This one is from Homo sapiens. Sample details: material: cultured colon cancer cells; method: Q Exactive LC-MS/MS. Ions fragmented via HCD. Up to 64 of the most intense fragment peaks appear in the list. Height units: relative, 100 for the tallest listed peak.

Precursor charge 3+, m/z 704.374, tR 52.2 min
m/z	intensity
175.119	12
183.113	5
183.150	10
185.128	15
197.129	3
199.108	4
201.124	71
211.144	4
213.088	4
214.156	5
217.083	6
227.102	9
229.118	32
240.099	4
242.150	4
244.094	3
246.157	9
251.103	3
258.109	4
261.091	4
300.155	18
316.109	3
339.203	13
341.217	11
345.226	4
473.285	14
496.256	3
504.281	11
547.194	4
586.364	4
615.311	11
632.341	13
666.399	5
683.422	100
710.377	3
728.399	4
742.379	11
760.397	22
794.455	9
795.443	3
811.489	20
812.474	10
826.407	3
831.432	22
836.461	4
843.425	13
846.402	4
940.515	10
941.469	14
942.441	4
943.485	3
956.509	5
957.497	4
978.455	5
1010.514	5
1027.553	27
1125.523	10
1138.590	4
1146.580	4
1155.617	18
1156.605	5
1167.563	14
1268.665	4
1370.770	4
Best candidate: DLAADKQTLQSEQPLQVAR - 0.99
Elemental formula: C89H151N27O32
Calculated monoisotopic mass: 2110.1018 Da
Explained intensity: 67%
Bond coverage: 14 of 18
Protein: 26S proteasome regulatory subunit 7 (PSMC2, P35998)
Position in protein: 79-97
Protein's organism: Homo sapiens
Fragment assignments: 175.119 y1; 246.157 y2; 345.226 y3; 473.285 y4; 586.364 y5; 683.422 y6; 811.489 y7; 940.515 y8; 1027.553 y9; 1155.617 y10; 229.118 b2; 300.155 b3; 742.379 b7; 843.425 b8; 956.509 b9; 666.399 y6-NH3; 794.455 y7-NH3; 1138.590 y10-NH3; 826.407 b8-NH3; 201.124 a2; 183.150 internal PL-CO; 185.128 internal LA; 211.144 internal PL; 214.156 internal LQ-CO; 217.083 internal SE; 240.099 internal EQ-H2O; 242.150 internal LQ; 258.109 internal EQ; 339.203 internal QPL; 341.217 internal LQV